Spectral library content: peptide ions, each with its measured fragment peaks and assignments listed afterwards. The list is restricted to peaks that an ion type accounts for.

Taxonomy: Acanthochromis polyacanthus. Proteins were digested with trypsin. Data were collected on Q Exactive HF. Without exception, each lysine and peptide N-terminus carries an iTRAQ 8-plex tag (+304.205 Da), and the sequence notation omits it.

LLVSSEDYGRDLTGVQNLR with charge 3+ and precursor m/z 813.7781
101.072	175	imm(Q)
102.056	153	imm(E)
112.087	113	imm(R-NH3)
136.076	652	imm(Y)
158.093	129	y1-NH3
175.119	999	y1
288.204	99	y2
385.219	99	y3-NH3
390.300	123	a1
418.295	856	b1
531.381	320	b2
630.449	196	b3
686.393	128	y6
696.372	432	y12++
787.445	119	y7
900.529	258	y8
946.502	178	b15-H2O++
954.970	94	y17++
1011.514	167	y18++
1048.579	208	b7
1068.058	259	b17-NH3++
Chance of being right: 0.99

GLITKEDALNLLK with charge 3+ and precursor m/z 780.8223
102.055	101	imm(E)
305.210	470	intact tag
362.232	282	b1
447.321	106	a2
451.317	999	y1
475.317	307	b2
564.398	272	y2
588.403	215	b3
671.448	65	b4-H2O
677.483	90	y3
683.411	198	b7++
775.475	74	b9++
791.534	138	y4
832.504	131	b10++
889.032	67	b11++
975.640	99	y6
Chance of being right: 0.99

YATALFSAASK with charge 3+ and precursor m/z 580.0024
136.076	265	imm(Y)
305.209	567	intact tag
451.315	999	y1
468.274	289	b1
538.347	793	y2
539.316	146	b2
609.385	547	y3
622.345	276	b3-H2O
640.359	221	b3
680.425	196	y4
693.387	161	b4-H2O
711.394	961	b4
767.451	218	y5
824.481	648	b5
1040.562	98	b7-H2O
Chance of being right: 0.99

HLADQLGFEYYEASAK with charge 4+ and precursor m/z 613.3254
101.072	58	imm(Q)
102.055	126	imm(E)
110.072	147	imm(H)
136.076	999	imm(Y)
305.209	175	intact tag
435.244	44	b5++
442.267	85	b1
451.316	452	y1
520.294	113	b7++
522.353	131	y2
555.356	43	b2
609.386	130	y3
658.346	79	b9++
680.427	73	y4
741.424	63	b4
869.475	31	b5
1039.570	50	b7
Chance of being right: 0.99

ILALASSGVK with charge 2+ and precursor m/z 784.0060
305.210	387	intact tag
390.300	191	a1
418.294	999	b1
451.316	580	y1
503.381	72	a2
531.379	385	b2
550.386	102	y2
602.416	299	b3
607.407	87	y3
694.440	59	y4
715.500	177	b4
781.469	116	y5
786.537	118	b5
852.507	135	y6
873.574	38	b6
965.597	81	y7
1017.614	72	b8
1036.626	103	y8
1116.682	66	b9
1149.713	169	y9
Chance of being right: 0.99